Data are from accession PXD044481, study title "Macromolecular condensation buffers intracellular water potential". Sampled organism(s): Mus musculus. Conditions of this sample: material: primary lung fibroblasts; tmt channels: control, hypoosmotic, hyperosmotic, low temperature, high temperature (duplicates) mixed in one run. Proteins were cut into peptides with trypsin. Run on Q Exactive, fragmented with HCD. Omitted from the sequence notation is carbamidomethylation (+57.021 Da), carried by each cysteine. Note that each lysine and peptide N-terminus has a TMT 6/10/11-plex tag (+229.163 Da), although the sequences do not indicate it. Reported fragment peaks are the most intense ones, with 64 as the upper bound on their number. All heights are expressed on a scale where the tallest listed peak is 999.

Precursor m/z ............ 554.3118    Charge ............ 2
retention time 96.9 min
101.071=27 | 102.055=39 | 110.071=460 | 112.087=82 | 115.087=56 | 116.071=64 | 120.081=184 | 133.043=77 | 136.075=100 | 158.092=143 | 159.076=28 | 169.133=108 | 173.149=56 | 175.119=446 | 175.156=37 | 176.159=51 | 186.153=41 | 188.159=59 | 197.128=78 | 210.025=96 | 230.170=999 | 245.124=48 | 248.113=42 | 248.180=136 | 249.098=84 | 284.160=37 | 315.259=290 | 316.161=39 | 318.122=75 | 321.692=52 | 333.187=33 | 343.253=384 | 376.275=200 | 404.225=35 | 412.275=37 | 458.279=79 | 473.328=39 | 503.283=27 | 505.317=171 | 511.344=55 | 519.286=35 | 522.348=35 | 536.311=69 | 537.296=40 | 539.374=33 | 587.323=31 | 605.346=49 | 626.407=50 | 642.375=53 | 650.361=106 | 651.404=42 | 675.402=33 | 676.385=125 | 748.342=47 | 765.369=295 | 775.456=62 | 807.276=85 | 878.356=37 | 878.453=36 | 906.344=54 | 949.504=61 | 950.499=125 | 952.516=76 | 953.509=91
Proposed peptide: IPVSFCR [good, 90%]
Theoretical neutral mass: 1106.6109 Da | Share of listed intensity explained: 46% | Bonds covered: 4 of 6 | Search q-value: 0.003 | Observed mass: 1106.609 Da | Order taken from the database: P2-V3, F5-C6
Peak labels: 175.119 y1, 765.369 y6, 343.253 b1, 539.374 b3, 626.407 b4, 158.092 y1-NH3, 318.122 y2-NH3, 748.342 y6-NH3, 315.259 a1, 284.160 PVS internal, 112.087 R-NH3 immonium, 120.081 F immonium, 133.043 C(cam) immonium, 230.170 whole tag